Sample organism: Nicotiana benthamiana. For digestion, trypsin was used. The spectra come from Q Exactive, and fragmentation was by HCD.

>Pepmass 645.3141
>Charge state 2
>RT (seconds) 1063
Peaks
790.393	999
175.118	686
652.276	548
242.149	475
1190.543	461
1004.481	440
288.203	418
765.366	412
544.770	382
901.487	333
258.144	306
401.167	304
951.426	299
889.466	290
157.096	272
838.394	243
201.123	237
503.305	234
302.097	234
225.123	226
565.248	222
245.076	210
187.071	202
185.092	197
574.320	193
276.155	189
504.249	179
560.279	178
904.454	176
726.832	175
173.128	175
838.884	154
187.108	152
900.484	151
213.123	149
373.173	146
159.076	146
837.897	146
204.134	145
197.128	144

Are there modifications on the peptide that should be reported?
No, nothing to report.

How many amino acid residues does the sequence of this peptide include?
A total of 12 residues.

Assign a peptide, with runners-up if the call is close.
  VGEDVSEANLEK	99%

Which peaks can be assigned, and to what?
157.10 b2; 258.14 a3; 276.16 y2; 302.10 internal GED; 373.17 a4; 401.17 b4; 574.32 y5; 790.39 y7; 889.47 y8; 1004.48 y9; 1190.54 y11